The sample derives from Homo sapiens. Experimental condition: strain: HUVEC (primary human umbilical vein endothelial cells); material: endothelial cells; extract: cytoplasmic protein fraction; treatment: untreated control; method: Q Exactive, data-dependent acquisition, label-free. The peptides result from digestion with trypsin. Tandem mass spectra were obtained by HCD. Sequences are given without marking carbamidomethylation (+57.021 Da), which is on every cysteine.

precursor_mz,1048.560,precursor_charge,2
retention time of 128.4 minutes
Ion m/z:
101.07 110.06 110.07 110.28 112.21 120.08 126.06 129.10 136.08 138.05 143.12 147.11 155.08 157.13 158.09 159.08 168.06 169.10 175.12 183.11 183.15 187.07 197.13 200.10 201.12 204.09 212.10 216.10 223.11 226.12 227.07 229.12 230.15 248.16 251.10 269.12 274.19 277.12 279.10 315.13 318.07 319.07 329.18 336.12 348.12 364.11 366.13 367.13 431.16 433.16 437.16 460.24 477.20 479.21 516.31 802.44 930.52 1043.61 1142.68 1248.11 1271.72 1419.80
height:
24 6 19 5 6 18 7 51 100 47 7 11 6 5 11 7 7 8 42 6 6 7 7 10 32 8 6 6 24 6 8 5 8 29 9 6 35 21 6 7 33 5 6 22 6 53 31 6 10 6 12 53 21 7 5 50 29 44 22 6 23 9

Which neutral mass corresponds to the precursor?
2095.105 Da, which is the difference m/z − 1.00728 multiplied by 2.

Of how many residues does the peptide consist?
Length: 18 residues.

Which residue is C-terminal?
R (arginine).

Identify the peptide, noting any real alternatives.
ISYDAQFEVIKGQTIEVR
How sure: 0.99

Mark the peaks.
101.07: Q immonium, 120.08: F immonium, 136.08: Y immonium, 158.09: y1-NH3, 175.12: y1, 183.11: b2-H2O, 201.12: b2, 274.19: y2, 315.13: internal-DAQ, 348.12: internal-SYD-H2O, 366.13: internal-SYD, 437.16: internal-SYDA, 479.21: b4, 516.31: y4, 802.44: y7, 930.52: y8, 1043.61: y9, 1142.68: y10, 1271.72: y11